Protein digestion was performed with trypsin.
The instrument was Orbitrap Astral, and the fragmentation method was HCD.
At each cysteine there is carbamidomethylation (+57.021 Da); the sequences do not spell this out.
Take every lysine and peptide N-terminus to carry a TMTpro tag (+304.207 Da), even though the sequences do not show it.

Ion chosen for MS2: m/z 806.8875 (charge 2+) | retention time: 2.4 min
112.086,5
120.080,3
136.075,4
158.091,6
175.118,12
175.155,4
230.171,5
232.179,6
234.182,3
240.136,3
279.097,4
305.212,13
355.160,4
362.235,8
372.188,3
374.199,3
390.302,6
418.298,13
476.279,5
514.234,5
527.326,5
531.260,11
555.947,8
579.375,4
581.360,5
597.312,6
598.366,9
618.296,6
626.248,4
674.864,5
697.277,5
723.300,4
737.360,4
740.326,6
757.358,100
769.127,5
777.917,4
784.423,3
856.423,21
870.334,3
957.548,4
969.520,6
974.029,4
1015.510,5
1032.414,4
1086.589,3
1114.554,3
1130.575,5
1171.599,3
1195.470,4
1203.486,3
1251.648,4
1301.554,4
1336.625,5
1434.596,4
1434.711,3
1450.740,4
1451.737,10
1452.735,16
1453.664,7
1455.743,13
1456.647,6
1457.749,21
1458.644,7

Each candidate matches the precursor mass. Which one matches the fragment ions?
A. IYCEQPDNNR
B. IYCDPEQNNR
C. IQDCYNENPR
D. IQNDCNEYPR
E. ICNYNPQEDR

Select B (IYCDPEQNNR). How many b and y ions does each candidate match? 5 for A, 8 for B, 3 for C, 3 for D and 3 for E.

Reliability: 99%
Ions assigned: {"757.358": "y6", "856.423": "b4", "418.298": "b1", "305.212": "tag ion", "175.118": "y1", "531.260": "y4", "740.326": "y6-NH3", "158.091": "y1-NH3", "390.302": "a1", "514.234": "y4-NH3", "112.086": "imm R-NH3", "581.360": "b2", "355.160": "PEQ internal", "1195.470": "y9", "1032.414": "y8", "136.075": "imm Y"}